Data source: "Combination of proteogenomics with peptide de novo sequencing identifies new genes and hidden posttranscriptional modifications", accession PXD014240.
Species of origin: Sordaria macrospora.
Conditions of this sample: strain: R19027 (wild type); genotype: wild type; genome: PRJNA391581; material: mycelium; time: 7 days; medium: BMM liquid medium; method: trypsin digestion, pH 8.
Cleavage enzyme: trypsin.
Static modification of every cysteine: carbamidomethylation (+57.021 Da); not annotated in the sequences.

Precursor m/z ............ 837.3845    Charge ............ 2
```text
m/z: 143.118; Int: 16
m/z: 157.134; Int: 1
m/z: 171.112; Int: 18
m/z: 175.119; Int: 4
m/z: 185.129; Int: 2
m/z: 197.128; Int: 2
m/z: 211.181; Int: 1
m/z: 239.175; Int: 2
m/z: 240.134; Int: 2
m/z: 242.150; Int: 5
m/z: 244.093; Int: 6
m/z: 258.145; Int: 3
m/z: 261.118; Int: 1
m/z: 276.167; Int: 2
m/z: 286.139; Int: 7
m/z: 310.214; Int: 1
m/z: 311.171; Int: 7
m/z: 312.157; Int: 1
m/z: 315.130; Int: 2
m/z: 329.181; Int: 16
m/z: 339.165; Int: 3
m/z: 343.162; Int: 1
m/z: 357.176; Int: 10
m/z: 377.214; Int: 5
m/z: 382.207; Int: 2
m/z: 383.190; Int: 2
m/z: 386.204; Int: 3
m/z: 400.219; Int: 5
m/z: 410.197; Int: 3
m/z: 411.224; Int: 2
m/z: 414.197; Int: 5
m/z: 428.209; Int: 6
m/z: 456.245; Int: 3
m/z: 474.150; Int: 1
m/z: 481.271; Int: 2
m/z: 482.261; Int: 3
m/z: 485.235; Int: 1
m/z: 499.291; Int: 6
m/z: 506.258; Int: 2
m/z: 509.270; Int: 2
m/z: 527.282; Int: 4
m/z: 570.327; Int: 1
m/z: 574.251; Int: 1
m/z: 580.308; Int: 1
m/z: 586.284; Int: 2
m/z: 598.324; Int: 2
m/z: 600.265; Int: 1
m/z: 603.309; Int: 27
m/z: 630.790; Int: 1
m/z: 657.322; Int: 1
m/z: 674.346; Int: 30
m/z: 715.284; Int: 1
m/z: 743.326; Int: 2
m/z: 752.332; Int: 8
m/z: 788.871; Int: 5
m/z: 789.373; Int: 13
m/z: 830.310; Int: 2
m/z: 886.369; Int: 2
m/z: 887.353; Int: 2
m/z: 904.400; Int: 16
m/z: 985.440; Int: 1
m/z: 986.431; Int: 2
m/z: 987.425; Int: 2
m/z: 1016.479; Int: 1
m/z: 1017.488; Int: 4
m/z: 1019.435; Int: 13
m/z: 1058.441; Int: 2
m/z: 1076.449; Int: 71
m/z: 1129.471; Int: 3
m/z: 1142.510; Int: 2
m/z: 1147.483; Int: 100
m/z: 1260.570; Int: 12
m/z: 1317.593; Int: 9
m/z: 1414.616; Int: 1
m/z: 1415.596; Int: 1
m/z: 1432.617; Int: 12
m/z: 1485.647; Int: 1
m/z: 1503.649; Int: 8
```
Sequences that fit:
1. AVAN(+0.98)GIAGDDDAPETTR [very strong]
Modified residues: deamidation on N4 | Molecular formula: C67H108N20O30 | Calculated monoisotopic mass: 1672.7540 Da | Error: +0.3 ppm | Share of listed intensity explained: 84% | Backbone bonds with an ion: 15 of 16 | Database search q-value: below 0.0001 | Species: Sordaria macrospora | Order not shown by the fragments: A1-V2
Fragment ions: 143.118 a2, 157.134 internal IA-CO, 171.112 b2, 175.119 y1, 185.129 internal IA, 242.150 b3, 244.093 internal AN(+0.98)G, 276.167 y2, 286.139 internal VAN(+0.98), 329.181 a4, 339.165 b4-H2O, 343.162 internal VAN(+0.98)G, 357.176 b4, 377.214 y3, 386.204 a5, 414.197 b5, 506.258 y4, 509.270 b6-H2O, 527.282 b6, 570.327 a7, 574.251 y11++, 580.308 b7-H2O, 586.284 y5-NH3, 598.324 b7, 603.309 y5, 630.790 y12++, 657.322 y6-NH3, 674.346 y6, 743.326 y15-H2O++, 752.332 y15++, 789.373 y7, 904.400 y8, 1019.435 y9, 1058.441 y10-H2O, 1076.449 y10, 1129.471 y11-H2O, 1147.483 y11, 1260.570 y12, 1317.593 y13, 1414.616 y14-H2O, 1415.596 y14-NH3, 1432.617 y14, 1485.647 y15-H2O, 1503.649 y15